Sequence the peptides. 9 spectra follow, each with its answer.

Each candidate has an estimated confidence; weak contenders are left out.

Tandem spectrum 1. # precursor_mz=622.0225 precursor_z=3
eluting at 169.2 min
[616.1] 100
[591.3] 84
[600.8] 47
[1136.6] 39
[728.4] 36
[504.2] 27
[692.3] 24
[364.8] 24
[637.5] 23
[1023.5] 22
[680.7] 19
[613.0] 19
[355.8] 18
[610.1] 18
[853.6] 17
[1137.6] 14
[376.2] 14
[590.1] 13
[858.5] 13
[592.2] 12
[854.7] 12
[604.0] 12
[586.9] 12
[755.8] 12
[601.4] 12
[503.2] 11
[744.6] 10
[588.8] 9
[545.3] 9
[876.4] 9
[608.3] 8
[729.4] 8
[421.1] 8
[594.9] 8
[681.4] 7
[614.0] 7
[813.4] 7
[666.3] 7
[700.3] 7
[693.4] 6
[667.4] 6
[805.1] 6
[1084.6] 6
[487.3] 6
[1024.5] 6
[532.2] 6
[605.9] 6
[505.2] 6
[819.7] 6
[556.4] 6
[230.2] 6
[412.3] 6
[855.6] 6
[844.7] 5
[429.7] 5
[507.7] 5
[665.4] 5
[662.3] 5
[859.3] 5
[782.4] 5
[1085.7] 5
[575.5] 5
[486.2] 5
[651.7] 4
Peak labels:
- y4++, 364.8
- y1, 376.2
- b6-H2O++, 429.7
- y2-NH3, 487.3
- b7-H2O++, 503.2
- y2, 504.2
- y2 M+1, 505.2
- b3, 545.3
- y8++, 586.9
- y3, 591.3
- y3 M+1, 592.2
- parent-H2O+++, 616.1
- b9++, 637.5
- b10++, 680.7
- b4, 692.3
- b4 M+1, 693.4
- y4, 728.4
- y4 M+1, 729.4
- y11++, 782.4
- b6, 876.4
- b7, 1023.5
- b7 M+1, 1024.5
- b8, 1136.6
- b8 M+1, 1137.6
Proposed sequence: [+229.1629]-AMLFPSFIHSQK[+229.1629] - 0.99

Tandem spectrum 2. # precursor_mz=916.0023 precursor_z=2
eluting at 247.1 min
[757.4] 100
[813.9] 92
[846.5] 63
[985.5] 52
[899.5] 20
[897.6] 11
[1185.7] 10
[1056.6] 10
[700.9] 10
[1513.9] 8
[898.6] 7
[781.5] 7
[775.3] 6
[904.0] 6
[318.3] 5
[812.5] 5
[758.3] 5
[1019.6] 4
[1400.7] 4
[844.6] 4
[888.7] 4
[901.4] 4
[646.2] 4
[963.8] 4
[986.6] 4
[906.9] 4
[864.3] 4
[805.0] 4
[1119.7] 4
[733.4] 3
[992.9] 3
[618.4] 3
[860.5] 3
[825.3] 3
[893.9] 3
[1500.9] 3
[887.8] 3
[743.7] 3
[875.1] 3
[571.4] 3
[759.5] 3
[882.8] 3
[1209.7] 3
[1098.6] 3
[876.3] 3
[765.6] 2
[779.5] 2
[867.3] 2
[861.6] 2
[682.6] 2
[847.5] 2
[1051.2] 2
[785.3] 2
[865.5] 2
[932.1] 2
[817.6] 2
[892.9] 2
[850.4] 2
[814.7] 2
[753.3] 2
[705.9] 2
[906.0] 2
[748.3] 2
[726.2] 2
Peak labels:
- y2, 318.3
- b4, 618.4
- y5, 646.2
- b5, 733.4
- y6-H2O, 757.4
- y6, 775.3
- b6, 846.5
- b6 M+1, 847.5
- y8, 985.5
- y8 M+1, 986.6
- b8, 1056.6
- y9, 1098.6
- b9, 1185.7
- b11, 1400.7
- y13, 1500.9
- b12, 1513.9
Proposed sequence: [+229.1629]-TSTVDLPIESQLLW - 0.99

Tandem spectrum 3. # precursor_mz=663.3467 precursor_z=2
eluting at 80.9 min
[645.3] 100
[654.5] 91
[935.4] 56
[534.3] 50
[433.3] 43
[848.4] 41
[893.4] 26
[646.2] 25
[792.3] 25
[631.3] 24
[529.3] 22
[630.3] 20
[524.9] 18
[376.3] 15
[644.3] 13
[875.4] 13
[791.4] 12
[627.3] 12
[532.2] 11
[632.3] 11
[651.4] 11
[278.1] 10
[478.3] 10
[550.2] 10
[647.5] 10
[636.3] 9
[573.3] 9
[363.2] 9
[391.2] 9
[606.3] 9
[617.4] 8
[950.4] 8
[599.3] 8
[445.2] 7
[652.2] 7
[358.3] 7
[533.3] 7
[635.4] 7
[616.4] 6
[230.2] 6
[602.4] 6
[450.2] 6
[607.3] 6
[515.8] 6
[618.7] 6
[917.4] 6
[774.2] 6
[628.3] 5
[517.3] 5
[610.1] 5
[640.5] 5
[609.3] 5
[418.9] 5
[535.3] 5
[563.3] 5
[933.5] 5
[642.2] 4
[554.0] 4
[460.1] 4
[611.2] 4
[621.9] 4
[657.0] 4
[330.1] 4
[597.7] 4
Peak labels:
- b3, 278.1
- y1-H2O, 358.3
- a4, 363.2
- y1, 376.3
- b4, 391.2
- y2, 433.3
- a5, 450.2
- b5-H2O, 460.1
- b5, 478.3
- y8++, 524.9
- y3, 534.3
- b6, 535.3
- y9++, 606.3
- a7, 636.3
- y4-H2O, 644.3
- parent-H2O++, 654.5
- b8-H2O, 774.2
- y5, 791.4
- b8, 792.3
- y6, 848.4
- b9-H2O, 875.4
- b9, 893.4
- y7-H2O, 917.4
- b10-NH3, 933.5
- y7, 935.4
- b10, 950.4
Proposed sequence: GGYISGEQTGK[+229.1629] - 0.99

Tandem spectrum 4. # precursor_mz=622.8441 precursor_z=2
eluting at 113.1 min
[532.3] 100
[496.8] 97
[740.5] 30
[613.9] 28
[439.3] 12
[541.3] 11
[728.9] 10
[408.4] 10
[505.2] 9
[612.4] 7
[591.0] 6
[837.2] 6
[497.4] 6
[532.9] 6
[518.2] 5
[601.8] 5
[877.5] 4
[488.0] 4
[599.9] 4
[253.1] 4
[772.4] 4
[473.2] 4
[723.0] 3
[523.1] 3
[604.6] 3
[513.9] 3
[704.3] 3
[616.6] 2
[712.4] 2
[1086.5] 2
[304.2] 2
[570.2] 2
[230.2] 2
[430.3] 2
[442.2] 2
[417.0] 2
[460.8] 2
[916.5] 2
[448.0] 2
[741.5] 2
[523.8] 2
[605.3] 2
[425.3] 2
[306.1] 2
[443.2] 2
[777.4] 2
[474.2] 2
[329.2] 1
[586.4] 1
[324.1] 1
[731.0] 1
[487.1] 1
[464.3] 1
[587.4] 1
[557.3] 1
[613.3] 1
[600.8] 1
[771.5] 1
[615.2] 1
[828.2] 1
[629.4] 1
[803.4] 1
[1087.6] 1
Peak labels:
- y2, 253.1
- b6++, 439.3
- b7++, 496.8
- y4, 505.2
- b8++, 532.3
- b3, 541.3
- b4, 612.4
- b4 M+1, 613.3
- parent-H2O++, 613.9
- y6, 704.3
- a5, 712.4
- b5, 740.5
- b5 M+1, 741.5
- b6, 877.5
Proposed sequence: [+229.1629]-VLVAQHDAY - 0.99

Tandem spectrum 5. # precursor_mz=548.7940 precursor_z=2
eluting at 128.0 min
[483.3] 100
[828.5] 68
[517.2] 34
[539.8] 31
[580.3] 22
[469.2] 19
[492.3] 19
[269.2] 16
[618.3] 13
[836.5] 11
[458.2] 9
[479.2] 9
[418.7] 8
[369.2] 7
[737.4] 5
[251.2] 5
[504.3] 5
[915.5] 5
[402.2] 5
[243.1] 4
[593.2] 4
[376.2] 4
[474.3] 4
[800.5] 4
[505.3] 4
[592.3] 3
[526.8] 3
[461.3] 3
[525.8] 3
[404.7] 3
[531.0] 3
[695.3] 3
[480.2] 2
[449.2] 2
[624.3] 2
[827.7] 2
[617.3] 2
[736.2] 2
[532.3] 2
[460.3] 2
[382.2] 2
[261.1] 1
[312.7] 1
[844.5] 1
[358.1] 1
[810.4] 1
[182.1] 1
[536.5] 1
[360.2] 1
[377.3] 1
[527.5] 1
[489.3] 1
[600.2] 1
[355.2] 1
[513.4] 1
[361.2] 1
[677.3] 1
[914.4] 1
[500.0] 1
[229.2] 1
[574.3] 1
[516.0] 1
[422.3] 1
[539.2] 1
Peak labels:
- y2-H2O, 251.2
- y2, 269.2
- b2, 402.2
- y4-H2O, 461.3
- y4, 479.2
- y4 M+1, 480.2
- b7++, 483.3
- b3, 517.2
- parent-H2O++, 539.8
- y5, 580.3
- b4, 618.3
- y6, 695.3
- a6, 800.5
- b6, 828.5
Proposed sequence: [+229.1629]-GDDTPLHL - 0.99

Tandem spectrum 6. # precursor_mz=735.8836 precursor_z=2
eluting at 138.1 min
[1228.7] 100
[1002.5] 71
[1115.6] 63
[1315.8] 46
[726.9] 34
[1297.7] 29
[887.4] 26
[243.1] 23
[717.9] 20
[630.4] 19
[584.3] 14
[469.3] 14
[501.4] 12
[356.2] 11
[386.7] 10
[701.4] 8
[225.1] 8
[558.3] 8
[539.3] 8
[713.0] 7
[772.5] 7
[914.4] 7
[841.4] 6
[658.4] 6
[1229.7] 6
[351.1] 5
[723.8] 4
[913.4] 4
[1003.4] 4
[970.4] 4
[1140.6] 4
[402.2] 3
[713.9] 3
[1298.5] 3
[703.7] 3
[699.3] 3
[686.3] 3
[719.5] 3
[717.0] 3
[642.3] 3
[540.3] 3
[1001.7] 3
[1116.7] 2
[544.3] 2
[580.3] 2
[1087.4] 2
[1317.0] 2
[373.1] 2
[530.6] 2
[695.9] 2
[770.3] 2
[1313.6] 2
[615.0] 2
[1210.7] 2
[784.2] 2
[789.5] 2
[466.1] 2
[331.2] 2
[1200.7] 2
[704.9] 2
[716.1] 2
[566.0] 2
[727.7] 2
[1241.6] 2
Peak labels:
- y2-H2O, 225.1
- y2, 243.1
- b1, 331.2
- y3, 356.2
- b2, 402.2
- y4, 469.3
- b3, 501.4
- y5, 584.3
- b4, 630.4
- y6, 699.3
- b5, 701.4
- parent-H2O++, 726.9
- y7, 770.3
- b6, 772.5
- y8, 841.4
- b7, 887.4
- y9, 970.4
- b8, 1002.5
- b8 M+1, 1003.4
- b9, 1115.6
- b9 M+1, 1116.7
- y11, 1140.6
- b10-H2O, 1210.7
- b10, 1228.7
- b10 M+1, 1229.7
- b11-H2O, 1297.7
- b11-H2O M+1, 1298.5
- b11, 1315.8
Proposed sequence: [+229.1629]-TAVEAADDIISH - 0.99

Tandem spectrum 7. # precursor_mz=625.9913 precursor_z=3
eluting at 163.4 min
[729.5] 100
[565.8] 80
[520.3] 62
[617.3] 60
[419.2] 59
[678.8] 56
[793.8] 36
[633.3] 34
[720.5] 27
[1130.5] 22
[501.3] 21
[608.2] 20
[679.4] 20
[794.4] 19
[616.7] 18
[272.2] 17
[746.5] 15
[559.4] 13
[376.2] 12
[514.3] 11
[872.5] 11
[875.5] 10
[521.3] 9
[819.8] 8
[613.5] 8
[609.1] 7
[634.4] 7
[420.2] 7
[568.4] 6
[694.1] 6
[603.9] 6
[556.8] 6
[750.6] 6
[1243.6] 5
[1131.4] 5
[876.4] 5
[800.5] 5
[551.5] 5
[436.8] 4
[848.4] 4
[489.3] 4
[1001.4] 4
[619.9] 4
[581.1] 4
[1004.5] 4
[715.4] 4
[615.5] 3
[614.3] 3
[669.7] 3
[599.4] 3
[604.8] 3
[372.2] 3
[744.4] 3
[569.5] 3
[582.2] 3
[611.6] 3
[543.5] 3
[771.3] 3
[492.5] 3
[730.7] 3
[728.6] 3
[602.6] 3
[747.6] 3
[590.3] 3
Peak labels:
- y2, 272.2
- y3, 419.2
- y3 M+1, 420.2
- b7++, 501.3
- b3, 514.3
- y4, 520.3
- y4 M+1, 521.3
- b8-H2O++, 556.8
- b8++, 565.8
- y5, 633.3
- y5 M+1, 634.4
- b10++, 678.8
- b11-H2O++, 720.5
- b11++, 729.5
- b5, 744.4
- y6, 746.5
- y6 M+1, 747.6
- b12-H2O++, 793.8
- b6, 872.5
- y7, 875.5
- y7 M+1, 876.4
- b7, 1001.4
- y8, 1004.5
- b8, 1130.5
- b8 M+1, 1131.4
- b9, 1243.6
Proposed sequence: [+229.1629]-NAVDDQEELITFPR - 0.99

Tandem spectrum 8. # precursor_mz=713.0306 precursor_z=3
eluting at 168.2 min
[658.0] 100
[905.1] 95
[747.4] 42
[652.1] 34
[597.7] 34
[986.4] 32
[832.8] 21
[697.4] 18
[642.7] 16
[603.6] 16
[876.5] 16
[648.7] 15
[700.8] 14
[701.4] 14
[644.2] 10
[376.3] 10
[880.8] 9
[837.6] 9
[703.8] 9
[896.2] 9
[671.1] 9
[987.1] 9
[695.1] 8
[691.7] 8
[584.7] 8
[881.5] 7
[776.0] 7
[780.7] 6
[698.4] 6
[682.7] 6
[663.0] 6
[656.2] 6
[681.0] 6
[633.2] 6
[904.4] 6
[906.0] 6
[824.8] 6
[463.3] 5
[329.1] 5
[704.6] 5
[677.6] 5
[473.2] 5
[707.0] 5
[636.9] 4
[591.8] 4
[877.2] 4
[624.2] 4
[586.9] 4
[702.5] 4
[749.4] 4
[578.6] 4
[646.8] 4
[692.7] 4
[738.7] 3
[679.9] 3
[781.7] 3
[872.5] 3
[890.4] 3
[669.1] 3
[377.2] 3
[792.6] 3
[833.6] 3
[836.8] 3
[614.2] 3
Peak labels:
- y2, 329.1
- y4, 473.2
- y6, 644.2
- b9++, 747.4
- b11++, 832.8
- b12++, 876.5
- b13-H2O++, 896.2
- b13++, 905.1
- b14++, 986.4
Proposed sequence: [+229.1629]-K[+229.1629]LDTAYDEVGNSGYF - 0.99

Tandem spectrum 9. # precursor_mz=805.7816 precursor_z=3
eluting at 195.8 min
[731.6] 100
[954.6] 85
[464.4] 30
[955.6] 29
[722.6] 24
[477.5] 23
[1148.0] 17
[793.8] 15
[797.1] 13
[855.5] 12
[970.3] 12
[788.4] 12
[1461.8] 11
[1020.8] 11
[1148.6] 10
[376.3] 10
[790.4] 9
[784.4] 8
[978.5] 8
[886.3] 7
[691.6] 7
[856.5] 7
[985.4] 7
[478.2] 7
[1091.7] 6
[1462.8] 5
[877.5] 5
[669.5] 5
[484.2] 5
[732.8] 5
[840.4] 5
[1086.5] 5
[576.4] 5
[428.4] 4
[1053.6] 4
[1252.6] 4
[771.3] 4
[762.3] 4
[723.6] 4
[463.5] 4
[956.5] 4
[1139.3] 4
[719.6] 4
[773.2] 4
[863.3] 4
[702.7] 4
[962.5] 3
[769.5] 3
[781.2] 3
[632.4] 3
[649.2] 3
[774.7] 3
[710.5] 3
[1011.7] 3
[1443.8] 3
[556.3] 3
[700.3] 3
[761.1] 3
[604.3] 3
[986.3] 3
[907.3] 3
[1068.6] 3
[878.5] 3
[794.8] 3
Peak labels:
- y1, 376.3
- y2, 477.5
- b3, 556.3
- y3, 576.4
- y10++, 632.4
- b4, 669.5
- y4, 691.6
- b12++, 719.6
- y12-H2O++, 722.6
- y12++, 731.6
- b5, 784.4
- b6, 855.5
- b6 M+1, 856.5
- y6, 877.5
- y6 M+1, 878.5
- b7, 954.6
- b7 M+1, 955.6
- b17++, 970.3
- y7, 978.5
- b18++, 1020.8
- y8, 1091.7
- y9, 1148.6
- y12, 1461.8
- y12 M+1, 1462.8
Proposed sequence: [+229.1629]-VQVLDAVPTN[+0.9840]GLTDADVTK[+229.1629] - 0.90

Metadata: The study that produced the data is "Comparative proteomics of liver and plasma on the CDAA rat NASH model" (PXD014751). The sample comes from Rattus norvegicus. Experimental condition: strain: Han Wistar (RjHan:WI); time: 12 weeks on diet; diet: CDAA and CSAA animals mixed in one TMT plex. The enzyme used for digestion was trypsin. For these measurements the instrument was Orbitrap Fusion Lumos and fragmentation was done by CID. Fragment masses are of low resolution, good to about 0.5 m/z.